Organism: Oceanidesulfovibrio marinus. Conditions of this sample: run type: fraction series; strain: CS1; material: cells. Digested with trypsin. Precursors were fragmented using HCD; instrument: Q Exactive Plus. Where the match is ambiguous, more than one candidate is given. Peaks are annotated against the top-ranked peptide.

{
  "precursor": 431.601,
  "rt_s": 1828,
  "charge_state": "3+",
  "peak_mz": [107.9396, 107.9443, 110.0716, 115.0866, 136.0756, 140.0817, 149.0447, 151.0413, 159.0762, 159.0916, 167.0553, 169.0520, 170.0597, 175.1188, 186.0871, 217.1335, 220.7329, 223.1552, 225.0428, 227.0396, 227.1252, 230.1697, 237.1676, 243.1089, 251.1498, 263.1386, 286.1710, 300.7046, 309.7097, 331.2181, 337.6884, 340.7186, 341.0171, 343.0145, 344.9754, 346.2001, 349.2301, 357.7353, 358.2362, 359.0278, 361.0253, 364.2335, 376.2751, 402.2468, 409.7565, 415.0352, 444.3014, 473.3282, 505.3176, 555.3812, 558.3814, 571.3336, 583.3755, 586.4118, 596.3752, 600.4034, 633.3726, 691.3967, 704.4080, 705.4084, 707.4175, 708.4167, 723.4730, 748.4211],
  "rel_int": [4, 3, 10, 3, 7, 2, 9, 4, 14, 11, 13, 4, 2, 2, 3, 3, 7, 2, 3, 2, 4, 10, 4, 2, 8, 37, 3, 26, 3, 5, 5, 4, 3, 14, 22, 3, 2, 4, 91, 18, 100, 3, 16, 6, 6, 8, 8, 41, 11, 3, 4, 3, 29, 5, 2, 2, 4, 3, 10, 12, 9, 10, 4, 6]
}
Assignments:
376.28 → y(1) +K[+229.1629]
473.33 → y(2) +P
237.17 → y(2)²⁺
586.41 → y(3) +L
723.47 → y(4) +H
596.38 → y(9)²⁺
159.08 → b(2) +TG
110.07 → imm(H)
230.17 → cleaved tag
Rank 1: TGANILHLPK[+229.1629] 0.85
Modified residues: a TMT 6/10/11-plex tag on K10 | Elemental formula: C56[13C]4H102N15[15N]O15 | Calculated monoisotopic mass: 1291.7815 Da | Order not shown by the fragments: A3-L6